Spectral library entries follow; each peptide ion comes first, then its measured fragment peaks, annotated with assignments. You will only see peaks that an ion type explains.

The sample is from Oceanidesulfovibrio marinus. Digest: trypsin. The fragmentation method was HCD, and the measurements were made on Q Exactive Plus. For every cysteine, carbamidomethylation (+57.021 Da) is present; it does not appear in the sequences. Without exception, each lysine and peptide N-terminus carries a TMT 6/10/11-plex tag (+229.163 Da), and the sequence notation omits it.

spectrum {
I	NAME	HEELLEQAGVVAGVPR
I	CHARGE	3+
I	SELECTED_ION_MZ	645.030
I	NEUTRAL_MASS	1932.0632
|| MZ || Rel. Int. || Ion ||
|| 101.07 || 22 || imm. Q ||
|| 102.06 || 15 || imm. E ||
|| 110.07 || 17 || imm. H ||
|| 175.12 || 38 || y1 ||
|| 230.17 || 34 || intact tag ||
|| 240.10 || 26 || int EQ-H2O ||
|| 255.14 || 30 || y2-NH3 ||
|| 258.11 || 13 || int EQ ||
|| 272.17 || 30 || y2 ||
|| 313.16 || 31 || b3 2+ ||
|| 369.70 || 95 || b4 2+ ||
|| 426.24 || 31 || b5 2+ ||
|| 428.26 || 55 || y4 ||
|| 490.77 || 52 || b6 2+ ||
|| 499.30 || 68 || y5 ||
|| 554.79 || 55 || b7 2+ ||
|| 590.31 || 33 || b8 2+ ||
|| 598.37 || 90 || y6 ||
|| 609.81 || 88 || b9-H2O 2+ ||
|| 618.82 || 40 || b9 2+ ||
|| 625.31 || 51 || b3 ||
|| 697.43 || 20 || y7 ||
|| 738.40 || 76 || b4 ||
|| 754.46 || 100 || y8 ||
|| 825.49 || 47 || y9 ||
|| 851.48 || 46 || b5 ||
|| 953.55 || 19 || y10 ||
|| 980.52 || 32 || b6 ||
}
Certainty: 99%

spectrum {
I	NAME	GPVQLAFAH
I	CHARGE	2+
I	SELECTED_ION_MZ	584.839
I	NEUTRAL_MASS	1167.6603
|| MZ || Rel. Int. || Ion ||
|| 110.07 || 26 || imm. H ||
|| 120.08 || 100 || imm. F ||
|| 156.08 || 64 || y1 ||
|| 227.11 || 19 || y2 ||
|| 230.17 || 16 || intact tag ||
|| 611.37 || 13 || b4 ||
|| 724.46 || 9 || b5 ||
|| 795.49 || 15 || b6 ||
|| 942.56 || 11 || b7 ||
|| 1013.60 || 9 || b8 ||
}
Certainty: 99%

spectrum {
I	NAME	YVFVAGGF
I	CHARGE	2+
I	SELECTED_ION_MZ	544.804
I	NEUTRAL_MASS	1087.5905
|| MZ || Rel. Int. || Ion ||
|| 115.05 || 3 || int GG ||
|| 120.08 || 78 || imm. F ||
|| 136.08 || 2 || imm. Y ||
|| 166.09 || 100 || y1 ||
|| 186.09 || 6 || int AGG ||
|| 205.10 || 2 || y2-H2O ||
|| 223.11 || 42 || y2 ||
|| 230.17 || 15 || intact tag ||
|| 280.13 || 9 || y3 ||
|| 351.17 || 4 || y4 ||
|| 365.24 || 4 || a1 ||
|| 393.23 || 15 || b1 ||
|| 464.31 || 4 || a2 ||
|| 492.30 || 28 || b2 ||
|| 611.38 || 5 || a3 ||
|| 639.37 || 58 || b3 ||
|| 710.44 || 6 || a4 ||
|| 738.44 || 42 || b4 ||
|| 809.48 || 15 || b5 ||
|| 866.50 || 9 || b6 ||
|| 923.52 || 6 || b7 ||
}
Certainty: 99%